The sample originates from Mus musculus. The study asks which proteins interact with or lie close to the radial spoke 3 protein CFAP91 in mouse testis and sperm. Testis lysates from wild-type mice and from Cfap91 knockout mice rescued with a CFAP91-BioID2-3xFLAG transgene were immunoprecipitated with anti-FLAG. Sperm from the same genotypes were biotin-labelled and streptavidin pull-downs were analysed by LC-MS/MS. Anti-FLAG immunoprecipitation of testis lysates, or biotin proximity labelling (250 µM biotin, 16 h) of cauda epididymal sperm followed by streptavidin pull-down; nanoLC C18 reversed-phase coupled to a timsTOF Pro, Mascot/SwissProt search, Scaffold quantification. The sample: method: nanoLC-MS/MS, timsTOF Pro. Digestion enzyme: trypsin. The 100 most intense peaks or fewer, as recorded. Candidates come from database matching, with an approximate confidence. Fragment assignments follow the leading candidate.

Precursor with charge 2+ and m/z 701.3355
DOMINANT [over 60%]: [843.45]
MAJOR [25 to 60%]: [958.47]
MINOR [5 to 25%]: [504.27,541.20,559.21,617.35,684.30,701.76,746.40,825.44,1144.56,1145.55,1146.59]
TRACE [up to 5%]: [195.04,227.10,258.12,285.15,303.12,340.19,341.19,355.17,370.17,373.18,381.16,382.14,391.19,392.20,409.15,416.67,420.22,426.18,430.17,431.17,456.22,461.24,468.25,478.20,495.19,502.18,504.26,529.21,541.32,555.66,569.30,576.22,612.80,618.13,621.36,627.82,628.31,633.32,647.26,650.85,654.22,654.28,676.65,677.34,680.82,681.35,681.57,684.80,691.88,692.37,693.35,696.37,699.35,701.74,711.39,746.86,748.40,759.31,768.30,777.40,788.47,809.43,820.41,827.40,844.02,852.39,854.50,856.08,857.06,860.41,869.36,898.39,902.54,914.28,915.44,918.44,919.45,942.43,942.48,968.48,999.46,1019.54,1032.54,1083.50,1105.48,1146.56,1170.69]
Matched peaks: y7 (843.45); y8 (958.47); y4 (504.27); y9 (1144.56); b4-H2O (541.20); y5 (617.35); b4 (559.21); y7-H2O (825.44); y6 (746.40); b3-H2O (426.18); y3 (391.19); y3-H2O (373.18); y3 isotope (392.20); y10-H2O++ (627.82); b7 (898.39); y10-NH3++ (628.31)
Best hit: EQWDPEIIESR (high)
Modifications: none | Formula: C61H92N16O22 | Calculated mass: 1400.6572 Da | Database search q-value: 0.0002 | Protein match: Adenylate kinase 9 (Ak9, G3UYQ4) | Species: Mus musculus | Measured neutral mass: 1400.656 Da | Order not fixed by the main ion series: E1-Q2, E9-R11